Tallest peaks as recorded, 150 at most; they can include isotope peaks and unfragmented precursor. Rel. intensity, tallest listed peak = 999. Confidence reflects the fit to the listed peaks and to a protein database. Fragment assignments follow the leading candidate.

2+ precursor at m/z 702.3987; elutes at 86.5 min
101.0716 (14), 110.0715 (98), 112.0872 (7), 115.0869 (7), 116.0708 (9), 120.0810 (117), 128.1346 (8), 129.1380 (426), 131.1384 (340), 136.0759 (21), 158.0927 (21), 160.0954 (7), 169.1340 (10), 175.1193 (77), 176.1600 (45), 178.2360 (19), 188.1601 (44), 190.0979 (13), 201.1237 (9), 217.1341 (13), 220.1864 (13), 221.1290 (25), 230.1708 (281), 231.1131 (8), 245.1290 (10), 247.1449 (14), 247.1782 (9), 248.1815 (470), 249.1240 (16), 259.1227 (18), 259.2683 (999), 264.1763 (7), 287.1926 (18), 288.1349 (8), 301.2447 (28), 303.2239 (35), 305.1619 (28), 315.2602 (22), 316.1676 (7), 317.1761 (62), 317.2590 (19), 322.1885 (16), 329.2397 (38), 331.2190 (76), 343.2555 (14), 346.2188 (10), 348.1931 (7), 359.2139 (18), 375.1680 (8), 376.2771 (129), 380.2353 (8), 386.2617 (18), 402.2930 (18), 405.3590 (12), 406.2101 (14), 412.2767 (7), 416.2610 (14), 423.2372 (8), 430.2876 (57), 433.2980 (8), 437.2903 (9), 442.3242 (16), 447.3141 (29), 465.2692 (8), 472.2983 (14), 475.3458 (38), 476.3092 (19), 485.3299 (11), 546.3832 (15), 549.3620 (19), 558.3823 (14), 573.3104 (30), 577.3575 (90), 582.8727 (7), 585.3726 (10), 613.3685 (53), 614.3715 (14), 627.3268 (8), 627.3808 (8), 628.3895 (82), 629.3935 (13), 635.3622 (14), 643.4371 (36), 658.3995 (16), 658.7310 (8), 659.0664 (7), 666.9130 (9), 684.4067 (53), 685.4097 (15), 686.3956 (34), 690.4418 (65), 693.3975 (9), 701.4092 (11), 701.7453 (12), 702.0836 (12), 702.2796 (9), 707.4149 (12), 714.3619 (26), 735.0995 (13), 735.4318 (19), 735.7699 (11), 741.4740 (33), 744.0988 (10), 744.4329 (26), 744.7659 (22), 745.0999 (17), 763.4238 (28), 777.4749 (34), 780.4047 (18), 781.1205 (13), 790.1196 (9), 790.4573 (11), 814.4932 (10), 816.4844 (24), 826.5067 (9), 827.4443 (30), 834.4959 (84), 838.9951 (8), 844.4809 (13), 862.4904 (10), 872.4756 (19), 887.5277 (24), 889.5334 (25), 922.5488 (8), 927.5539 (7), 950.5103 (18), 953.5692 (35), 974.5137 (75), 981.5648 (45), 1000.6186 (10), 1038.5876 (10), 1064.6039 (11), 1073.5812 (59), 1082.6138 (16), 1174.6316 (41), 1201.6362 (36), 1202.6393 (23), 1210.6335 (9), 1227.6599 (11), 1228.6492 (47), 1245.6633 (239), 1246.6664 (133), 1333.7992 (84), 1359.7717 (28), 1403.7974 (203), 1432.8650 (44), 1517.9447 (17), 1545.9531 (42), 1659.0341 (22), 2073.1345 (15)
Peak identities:
112.0872 → Imm-R-NH3
120.0810 → Imm-F
128.1346 → reporter
129.1380 → reporter
131.1384 → reporter
158.0927 → y1-NH3
175.1193 → y1
230.1708 → whole tag
303.2239 → a1
305.1619 → y2-NH3
322.1885 → y2
331.2190 → b1
402.2930 → a2
406.2101 → y3-NH3
412.2767 → b2-H2O
423.2372 → y3
430.2876 → b2
549.3620 → a3
577.3575 → b3
627.3268 → y5
690.4418 → b4
693.3975 → p-H2O^2
714.3619 → y6
777.4749 → b5
816.4844 → b6-H2O
827.4443 → y7
834.4959 → b6
953.5692 → a7
974.5137 → y8
981.5648 → b7
1064.6039 → b8-H2O
1073.5812 → y9
1082.6138 → b8
1403.7974 → p
Interpretation: (+229.16)-TVFLSGFTFR 0.99
Formula: C65[13C]4H103N14[15N]O16 | Calculated mass: 1402.7812 Da | Matched intensity: 36% | Bond coverage: 9 of 9 | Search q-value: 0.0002 | Protein: Sporulation-killing factor biosynthesis protein SkfC (skfC, O31425) | Position in protein: 371-380

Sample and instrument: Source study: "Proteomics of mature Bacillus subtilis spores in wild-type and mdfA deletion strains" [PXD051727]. The sample originates from Bacillus subtilis PY79. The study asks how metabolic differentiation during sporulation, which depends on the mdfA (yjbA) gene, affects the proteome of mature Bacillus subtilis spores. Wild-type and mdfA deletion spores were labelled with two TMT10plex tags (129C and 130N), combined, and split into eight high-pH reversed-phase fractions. Sample conditions: strain: PY79; material: mature spores; extract: high pH reversed-phase peptide fraction; fraction: 8. Digestion enzyme: trypsin. Acquisition instrument: Orbitrap Fusion.